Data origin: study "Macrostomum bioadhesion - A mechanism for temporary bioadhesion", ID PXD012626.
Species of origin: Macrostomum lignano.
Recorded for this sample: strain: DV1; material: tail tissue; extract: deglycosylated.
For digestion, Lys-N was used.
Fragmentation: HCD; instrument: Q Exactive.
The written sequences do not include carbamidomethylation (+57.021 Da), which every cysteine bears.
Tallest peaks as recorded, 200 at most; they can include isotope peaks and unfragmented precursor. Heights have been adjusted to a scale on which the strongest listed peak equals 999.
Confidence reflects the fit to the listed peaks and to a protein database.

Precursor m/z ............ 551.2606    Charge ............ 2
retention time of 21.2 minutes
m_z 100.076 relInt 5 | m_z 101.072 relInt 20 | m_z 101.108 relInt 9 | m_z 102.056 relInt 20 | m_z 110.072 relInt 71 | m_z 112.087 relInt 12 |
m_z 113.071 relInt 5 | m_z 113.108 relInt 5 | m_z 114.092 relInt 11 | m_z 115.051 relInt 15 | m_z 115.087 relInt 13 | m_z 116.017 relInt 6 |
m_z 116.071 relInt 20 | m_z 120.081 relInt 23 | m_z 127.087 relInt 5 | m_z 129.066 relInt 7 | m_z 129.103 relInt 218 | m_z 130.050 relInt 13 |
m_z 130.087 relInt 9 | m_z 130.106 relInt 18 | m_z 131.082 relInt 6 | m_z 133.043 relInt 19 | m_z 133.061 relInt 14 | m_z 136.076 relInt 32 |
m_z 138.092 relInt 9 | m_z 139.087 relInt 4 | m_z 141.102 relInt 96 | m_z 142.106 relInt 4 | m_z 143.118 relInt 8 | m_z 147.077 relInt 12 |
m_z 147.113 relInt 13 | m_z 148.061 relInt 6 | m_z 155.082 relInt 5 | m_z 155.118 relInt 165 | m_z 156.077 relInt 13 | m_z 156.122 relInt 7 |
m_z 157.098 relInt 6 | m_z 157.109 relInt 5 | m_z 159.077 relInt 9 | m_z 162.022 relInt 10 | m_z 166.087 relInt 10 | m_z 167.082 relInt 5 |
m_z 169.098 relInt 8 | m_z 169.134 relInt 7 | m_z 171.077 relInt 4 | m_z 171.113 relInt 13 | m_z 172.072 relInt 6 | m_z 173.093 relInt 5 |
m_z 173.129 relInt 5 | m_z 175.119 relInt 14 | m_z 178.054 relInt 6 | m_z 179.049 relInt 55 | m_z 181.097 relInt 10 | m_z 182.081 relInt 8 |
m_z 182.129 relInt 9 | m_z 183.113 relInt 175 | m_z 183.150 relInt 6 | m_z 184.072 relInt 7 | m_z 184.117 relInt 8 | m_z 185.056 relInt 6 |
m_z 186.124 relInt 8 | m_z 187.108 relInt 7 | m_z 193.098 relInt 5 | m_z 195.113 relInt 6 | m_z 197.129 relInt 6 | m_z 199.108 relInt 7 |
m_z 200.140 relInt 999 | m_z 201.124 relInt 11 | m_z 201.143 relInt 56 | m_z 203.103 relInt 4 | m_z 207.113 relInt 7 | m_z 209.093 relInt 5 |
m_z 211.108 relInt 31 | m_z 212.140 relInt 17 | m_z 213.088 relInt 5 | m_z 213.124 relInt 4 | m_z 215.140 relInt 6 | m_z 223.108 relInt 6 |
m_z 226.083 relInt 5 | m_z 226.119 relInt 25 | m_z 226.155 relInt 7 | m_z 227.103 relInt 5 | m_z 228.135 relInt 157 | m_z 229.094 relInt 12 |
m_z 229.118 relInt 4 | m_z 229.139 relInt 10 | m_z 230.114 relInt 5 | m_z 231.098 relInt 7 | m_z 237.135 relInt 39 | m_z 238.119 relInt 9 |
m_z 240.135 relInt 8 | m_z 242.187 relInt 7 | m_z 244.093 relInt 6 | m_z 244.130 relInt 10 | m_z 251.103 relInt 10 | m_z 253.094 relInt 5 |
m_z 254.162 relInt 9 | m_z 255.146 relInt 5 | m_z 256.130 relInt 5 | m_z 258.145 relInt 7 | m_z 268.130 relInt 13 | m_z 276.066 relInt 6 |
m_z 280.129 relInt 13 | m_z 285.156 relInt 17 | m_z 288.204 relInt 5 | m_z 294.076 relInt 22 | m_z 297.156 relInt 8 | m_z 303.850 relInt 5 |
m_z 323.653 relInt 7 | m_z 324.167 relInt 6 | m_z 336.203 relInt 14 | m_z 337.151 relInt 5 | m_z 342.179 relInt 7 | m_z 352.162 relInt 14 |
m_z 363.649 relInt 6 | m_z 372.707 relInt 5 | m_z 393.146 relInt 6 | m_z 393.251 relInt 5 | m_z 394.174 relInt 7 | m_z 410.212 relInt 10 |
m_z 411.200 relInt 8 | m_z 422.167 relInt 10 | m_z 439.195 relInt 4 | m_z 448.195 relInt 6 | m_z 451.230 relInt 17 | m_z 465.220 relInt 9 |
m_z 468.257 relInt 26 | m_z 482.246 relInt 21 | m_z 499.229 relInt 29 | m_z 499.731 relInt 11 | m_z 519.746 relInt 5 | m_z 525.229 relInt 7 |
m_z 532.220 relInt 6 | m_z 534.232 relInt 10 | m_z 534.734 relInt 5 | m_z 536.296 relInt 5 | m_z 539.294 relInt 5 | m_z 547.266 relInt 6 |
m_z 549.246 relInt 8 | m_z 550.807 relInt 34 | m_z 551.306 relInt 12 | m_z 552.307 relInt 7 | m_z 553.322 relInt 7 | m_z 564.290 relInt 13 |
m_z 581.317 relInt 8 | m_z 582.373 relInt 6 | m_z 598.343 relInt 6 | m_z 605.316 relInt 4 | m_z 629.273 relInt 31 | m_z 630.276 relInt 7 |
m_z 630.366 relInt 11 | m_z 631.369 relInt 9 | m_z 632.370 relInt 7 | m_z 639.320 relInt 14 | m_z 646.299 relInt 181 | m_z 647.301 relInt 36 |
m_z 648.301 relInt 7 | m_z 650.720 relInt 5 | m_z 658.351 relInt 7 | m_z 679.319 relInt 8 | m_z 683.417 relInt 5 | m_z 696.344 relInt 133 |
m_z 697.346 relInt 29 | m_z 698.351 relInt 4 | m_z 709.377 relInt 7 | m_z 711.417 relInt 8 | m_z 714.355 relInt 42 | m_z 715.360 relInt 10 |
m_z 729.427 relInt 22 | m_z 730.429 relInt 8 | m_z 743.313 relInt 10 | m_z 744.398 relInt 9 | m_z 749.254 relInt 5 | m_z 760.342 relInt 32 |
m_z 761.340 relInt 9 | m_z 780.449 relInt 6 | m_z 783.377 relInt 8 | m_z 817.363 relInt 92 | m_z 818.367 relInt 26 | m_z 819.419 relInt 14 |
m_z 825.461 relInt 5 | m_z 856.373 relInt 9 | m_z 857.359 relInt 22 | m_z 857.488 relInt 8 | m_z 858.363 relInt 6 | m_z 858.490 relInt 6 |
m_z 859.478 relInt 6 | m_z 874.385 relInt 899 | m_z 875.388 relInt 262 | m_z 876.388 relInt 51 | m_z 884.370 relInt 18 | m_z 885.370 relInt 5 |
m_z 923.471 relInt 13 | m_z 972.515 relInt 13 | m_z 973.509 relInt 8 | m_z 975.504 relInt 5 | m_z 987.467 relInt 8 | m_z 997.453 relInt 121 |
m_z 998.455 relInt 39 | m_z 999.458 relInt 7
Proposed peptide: NIGGNPRVDC [confident]
Modifications: only the fixed ones | Elemental formula: C43H72N16O16S | Precursor mass error: +3.0 ppm | Intensity explained: 57% | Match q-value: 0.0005 | Termini: one end was not made by the enzyme
Marked peaks:
- 200.140: a2
- 874.385: y8
- 875.388: y8 isotope
- 646.299: y5
- 228.135: b2
- 817.363: y7
- 201.143: a2 isotope
- 179.049: y1
- 876.388: y8 2nd isotope
- 647.301: y5 isotope
- 760.342: y6
- 211.108: b2-NH3
- 629.273: y5-NH3
- 468.257: int. PRVD
- 818.367: y7 isotope
- 294.076: y2
- 857.359: y8-NH3
- 133.043: C(cam) immonium
- 285.156: b3
- 115.051: int. GG
- 268.130: b3-NH3
- 923.471: b9
- 171.113: int. IG
- 229.094: int. GGN
- 112.087: R-NH3 immonium
- 743.313: y6-NH3
- 229.139: b2 isotope
- 254.162: int. PR
- 761.340: y6 isotope
- 856.373: y8-H2O
- 549.246: y4
- 143.118: int. IG-CO
- 987.467: y9
- 648.301: y5 2nd isotope
- 709.377: b7
- 323.653: y5^2+
- 630.276: y5-NH3 isotope
- 342.179: b4
- 393.146: y3
- 172.072: int. GN
- 276.066: y2-H2O
- 858.363: y8-NH3 isotope
- 324.167: b4-H2O
- 532.220: y4-NH3
- 439.195: b5-NH3